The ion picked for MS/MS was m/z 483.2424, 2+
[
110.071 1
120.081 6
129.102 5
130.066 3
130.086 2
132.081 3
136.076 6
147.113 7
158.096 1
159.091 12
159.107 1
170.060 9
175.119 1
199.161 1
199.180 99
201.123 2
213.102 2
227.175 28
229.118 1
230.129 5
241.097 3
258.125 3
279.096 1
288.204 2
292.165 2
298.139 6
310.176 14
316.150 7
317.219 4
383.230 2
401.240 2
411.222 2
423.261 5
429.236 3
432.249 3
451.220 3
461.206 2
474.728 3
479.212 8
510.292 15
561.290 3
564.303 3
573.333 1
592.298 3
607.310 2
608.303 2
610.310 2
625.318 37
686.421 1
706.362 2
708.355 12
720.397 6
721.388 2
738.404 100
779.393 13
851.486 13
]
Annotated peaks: [(120.081, "imm F"), (129.102, "y1-H2O"), (130.086, "y1-NH3"), (147.113, "y1"), (159.091, "imm W"), (230.129, "a2"), (258.125, "b2"), (317.219, "y3"), (432.249, "y4"), (474.728, "precursor-NH3^2"), (561.290, "y5"), (708.355, "y6"), (779.393, "y7")]
Top candidate: WAFEDGLK
Match probability: 90%
Modifications: none
Matched intensity: 16%
Bond coverage: 6 of 7
Source protein: Endothelin-converting enzyme 1 (F2P81_013286, A0A6A4STU5)
Precursor neutral mass: 964.470 Da
Stretches of unproven order: G6-L7

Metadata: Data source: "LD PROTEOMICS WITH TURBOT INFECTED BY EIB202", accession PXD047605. The biological source of the sample is Scophthalmus maximus. Recorded for this sample: material: liver lipid droplets; time: 48 hours post-injection; treatment: PBS injection (control). Proteolytic enzyme: trypsin. Instrument: Q Exactive HF, HCD.